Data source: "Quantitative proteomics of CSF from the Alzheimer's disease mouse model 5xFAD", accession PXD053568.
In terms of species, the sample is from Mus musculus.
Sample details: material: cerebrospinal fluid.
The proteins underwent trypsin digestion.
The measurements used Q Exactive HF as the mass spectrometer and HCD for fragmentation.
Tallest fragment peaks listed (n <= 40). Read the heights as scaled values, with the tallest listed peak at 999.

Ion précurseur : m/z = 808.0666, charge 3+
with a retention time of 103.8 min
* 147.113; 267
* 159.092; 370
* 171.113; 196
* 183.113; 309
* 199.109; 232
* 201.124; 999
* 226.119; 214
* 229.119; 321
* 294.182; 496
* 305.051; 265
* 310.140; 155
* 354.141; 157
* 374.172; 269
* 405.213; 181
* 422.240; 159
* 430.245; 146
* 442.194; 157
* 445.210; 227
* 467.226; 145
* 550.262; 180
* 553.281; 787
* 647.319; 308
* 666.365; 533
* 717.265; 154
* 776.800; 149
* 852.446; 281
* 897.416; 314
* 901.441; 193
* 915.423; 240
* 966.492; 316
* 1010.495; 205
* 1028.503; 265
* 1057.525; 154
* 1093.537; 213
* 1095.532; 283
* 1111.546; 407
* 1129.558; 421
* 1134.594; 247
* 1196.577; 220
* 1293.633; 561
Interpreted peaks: y1 147.113; y2 294.182; y3 422.240; y4 553.281; y5 666.365; y6 852.446; y7 966.492; y8 1095.532; y9 1196.577; y10 1293.633; y10 2+ 647.319; b2 229.119; b8 915.423; b9 1028.503; b10 1129.558; y3-NH3 405.213; b3-H2O 374.172; b4-H2O 445.210; b8-H2O 897.416; b9-H2O 1010.495; b10-H2O 1111.546; a2 201.124; internal AV 171.113; internal TP 199.109; internal THD 354.141; internal PTEN 442.194; internal THDL 467.226; W immonium 159.092
Ranked matches: {"EVYAVTHDLTPTENWIMQFK": 0.99}
Modifications: none
Monoisotopic mass: 2421.1675 Da
Protein match: Reelin (Reln, Q60841)
Location: 2740-2759
Protein's organism: Mus musculus